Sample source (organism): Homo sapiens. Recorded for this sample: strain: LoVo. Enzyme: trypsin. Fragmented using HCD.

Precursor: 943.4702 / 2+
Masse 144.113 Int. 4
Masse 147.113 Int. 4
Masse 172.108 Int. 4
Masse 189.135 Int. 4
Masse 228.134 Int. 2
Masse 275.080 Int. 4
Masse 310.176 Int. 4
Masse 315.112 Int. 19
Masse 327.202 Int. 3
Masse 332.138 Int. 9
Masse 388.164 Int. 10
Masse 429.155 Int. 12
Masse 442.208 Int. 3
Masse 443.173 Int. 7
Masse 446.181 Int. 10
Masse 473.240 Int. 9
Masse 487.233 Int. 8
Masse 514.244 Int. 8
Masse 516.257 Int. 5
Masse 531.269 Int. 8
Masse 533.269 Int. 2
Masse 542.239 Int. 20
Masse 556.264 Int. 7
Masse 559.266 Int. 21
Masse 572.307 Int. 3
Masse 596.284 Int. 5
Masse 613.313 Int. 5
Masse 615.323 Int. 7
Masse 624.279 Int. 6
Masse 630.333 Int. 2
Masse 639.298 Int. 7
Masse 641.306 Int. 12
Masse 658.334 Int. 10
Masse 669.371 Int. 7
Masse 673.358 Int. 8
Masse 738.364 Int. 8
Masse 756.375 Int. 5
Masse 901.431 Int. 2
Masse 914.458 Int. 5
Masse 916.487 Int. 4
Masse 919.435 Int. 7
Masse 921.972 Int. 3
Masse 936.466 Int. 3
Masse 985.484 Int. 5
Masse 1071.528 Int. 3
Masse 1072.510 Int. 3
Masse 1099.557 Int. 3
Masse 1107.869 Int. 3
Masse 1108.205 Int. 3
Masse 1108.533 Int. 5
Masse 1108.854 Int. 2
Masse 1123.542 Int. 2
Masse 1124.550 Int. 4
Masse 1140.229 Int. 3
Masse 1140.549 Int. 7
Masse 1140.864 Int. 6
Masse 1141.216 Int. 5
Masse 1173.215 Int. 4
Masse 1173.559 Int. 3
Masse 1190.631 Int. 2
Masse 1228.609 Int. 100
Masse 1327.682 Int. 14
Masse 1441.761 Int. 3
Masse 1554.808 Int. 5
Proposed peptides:
- (+43.01)-KC(+57.02)NLVPTDEITVYYK (confidence 99%)
Modified residues: carbamylation on the N-terminus and carbamidomethylation on C2 | Molecular formula: C84H132N20O27S
Peak annotations: y1 +K at 147.113, y2 +Y at 310.176, y3 +Y at 473.240, y4 +V at 572.307, y5 +T at 673.358, y10 at 1228.609, y11 +V at 1327.682, y13 +NL at 1554.808, b1 +(+43.01)-K at 172.108, b2 +C(+57.02) at 332.138, b3 +N at 446.181, b4 +L at 559.266, b5 +V at 658.334, b2-17 at 315.112, b3-17 at 429.155, b4-17 at 542.239, b5-17 at 641.306, b6-17 at 738.364, a1 at 144.113, a4 at 531.269, internal-NL at 228.134, internal-C(+57.02)N at 275.080, internal-NLV at 327.202, internal-C(+57.02)NL at 388.164, internal-C(+57.02)NLV at 487.233, internal-PTDEI at 556.264